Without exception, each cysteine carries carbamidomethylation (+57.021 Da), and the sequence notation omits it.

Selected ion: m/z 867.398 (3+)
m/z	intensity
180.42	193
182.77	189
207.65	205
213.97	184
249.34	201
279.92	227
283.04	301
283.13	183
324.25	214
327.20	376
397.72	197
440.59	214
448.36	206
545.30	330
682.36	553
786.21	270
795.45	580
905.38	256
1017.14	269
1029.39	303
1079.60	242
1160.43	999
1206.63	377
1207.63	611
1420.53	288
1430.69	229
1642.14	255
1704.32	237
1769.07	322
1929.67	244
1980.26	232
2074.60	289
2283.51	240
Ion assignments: y4 545.30, y5 682.36, y6 795.45, b9 1029.39, y9 1079.60, b10 1160.43
Peptide matches:
#1 (pyro)-QPSMTDRDDMPYTNAVIHEIQR (90%)
Mods: cyclisation to pyroglutamate on the N-terminus
Calculated monoisotopic mass: 2599.1795 Da
Matched intensity: 30%
Backbone bonds with an ion: 6 of 21
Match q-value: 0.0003
Observed mass: 2599.172 Da

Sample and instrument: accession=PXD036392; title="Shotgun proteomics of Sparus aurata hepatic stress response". Species sampled: Sparus aurata. The peptides result from digestion with trypsin. The experiment used Q Exactive as its mass spectrometer.